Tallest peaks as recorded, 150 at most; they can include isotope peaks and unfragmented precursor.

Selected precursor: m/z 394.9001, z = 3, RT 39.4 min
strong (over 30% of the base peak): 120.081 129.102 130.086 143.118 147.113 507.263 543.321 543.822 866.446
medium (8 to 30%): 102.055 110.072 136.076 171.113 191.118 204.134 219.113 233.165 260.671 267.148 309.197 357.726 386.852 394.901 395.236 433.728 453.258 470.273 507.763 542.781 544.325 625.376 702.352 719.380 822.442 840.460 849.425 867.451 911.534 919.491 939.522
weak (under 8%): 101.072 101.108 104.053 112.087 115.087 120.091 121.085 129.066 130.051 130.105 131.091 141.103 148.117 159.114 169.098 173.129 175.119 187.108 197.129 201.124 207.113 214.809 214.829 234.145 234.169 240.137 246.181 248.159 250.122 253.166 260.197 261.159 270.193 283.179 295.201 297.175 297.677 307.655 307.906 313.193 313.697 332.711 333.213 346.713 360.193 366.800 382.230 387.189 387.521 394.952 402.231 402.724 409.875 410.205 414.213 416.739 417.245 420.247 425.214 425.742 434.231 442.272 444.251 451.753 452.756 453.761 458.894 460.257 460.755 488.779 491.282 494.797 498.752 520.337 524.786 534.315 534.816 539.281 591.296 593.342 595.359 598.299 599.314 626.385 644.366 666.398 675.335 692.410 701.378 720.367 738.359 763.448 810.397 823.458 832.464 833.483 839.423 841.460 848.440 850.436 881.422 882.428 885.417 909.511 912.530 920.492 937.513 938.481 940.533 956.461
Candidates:
#1 PPRIEVASSVK (confidence 0.99)
Modified residues: none | Formula: C52H91N15O16 | Monoisotopic mass: 1181.6768 Da | Intensity explained: 38% | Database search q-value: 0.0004 | From protein: Sarcoplasmic/endoplasmic reticulum calcium ATPase 2 (Atp2a2, O55143) | Species: Mus musculus | Cleavage: one end was not made by the enzyme | Residues whose order the peaks leave open: I4-E5
Assignments:
- 101.108: imm. K
- 102.055: imm. E
- 112.087: imm. R-NH3
- 129.102: y1-H2O
- 130.086: y1-NH3
- 130.105: y1-H2O isotope
- 131.091: y1-NH3 isotope
- 147.113: y1
- 148.117: y1 isotope
- 246.181: y2
- 297.175: b5++
- 297.677: b5++ isotope
- 333.213: y3
- 346.713: b6++
- 382.230: b7++
- 387.189: EVAS internal
- 394.901: prec+++
- 395.236: prec+++ isotope
- 402.231: y4-H2O
- 416.739: y8++
- 417.245: y8++ isotope
- 420.247: y4
- 425.742: b8++
- 460.257: b9-H2O++
- 460.755: b9-H2O++ isotope
- 491.282: y5
- 494.797: y9++
- 534.315: y10-H2O++
- 543.321: y10++
- 543.822: y10++ isotope
- 544.325: y10++ 2nd isotope
- 593.342: b5
- 595.359: PRIEV internal
- 666.398: PRIEVA internal
- 692.410: b6
- 701.378: y7-H2O
- 763.448: b7
- 909.511: a9
- 919.491: b9-H2O
- 920.492: b9-H2O isotope
- 937.513: b9

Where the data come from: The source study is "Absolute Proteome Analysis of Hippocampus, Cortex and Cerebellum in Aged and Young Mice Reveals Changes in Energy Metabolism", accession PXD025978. This sample is of Mus musculus origin. Sample details: strain: C57BL/10J; extract: SDS lysate, MED FASP LysC and trypsin digest. The protease used was trypsin. The measurements used Q Exactive HF as the mass spectrometer and HCD for fragmentation.